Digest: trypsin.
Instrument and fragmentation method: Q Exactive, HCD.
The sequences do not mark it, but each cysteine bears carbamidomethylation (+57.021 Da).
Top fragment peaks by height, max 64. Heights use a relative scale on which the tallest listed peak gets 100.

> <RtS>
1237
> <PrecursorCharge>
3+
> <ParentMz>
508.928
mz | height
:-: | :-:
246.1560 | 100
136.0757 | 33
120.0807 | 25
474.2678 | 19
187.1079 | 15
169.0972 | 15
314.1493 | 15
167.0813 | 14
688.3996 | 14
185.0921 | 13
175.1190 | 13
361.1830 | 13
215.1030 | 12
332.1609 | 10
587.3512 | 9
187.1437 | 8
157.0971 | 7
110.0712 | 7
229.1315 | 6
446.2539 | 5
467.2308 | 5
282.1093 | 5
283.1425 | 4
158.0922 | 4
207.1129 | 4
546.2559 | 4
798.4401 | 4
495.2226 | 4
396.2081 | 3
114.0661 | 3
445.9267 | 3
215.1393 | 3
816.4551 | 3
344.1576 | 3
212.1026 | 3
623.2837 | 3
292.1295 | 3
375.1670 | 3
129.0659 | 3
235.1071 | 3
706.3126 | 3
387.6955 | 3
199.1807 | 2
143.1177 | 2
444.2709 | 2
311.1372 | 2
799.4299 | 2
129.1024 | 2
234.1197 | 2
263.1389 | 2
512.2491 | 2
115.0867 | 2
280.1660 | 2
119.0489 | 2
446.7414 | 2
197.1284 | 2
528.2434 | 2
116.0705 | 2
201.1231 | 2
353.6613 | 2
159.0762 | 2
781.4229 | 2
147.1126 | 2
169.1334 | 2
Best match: VDPSFYQTIIDAR, 99%
Formula: C69H105N17O22
Matched intensity: 79%
Bond coverage: 9 of 12
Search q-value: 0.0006
Neutral mass: 1523.762 Da
Order taken from the database: V1-D2, P3-F5
Fragment annotation:
120.0807 imm(F)
136.0757 imm(Y)
157.0971 int. PS-CO
158.0922 y1-NH3
167.0813 int. PS-H2O
175.1190 y1
185.0921 int. PS
187.1079 a2
187.1437 int. TI-CO
197.1284 int. TI-H2O
207.1129 int. SF-CO
215.1030 b2
215.1393 int. TI
229.1315 y2-NH3
235.1071 int. SF
246.1560 y2
283.1425 int. FY-CO
292.1295 int. YQ
311.1372 int. FY
314.1493 int. PSF-H2O
332.1609 int. PSF
344.1576 y3-NH3
361.1830 y3
474.2678 y4
495.2226 int. PSFY
528.2434 b5-H2O
546.2559 b5
587.3512 y5
623.2837 int. PSFYQ
688.3996 y6
798.4401 y7-H2O
799.4299 y7-NH3
816.4551 y7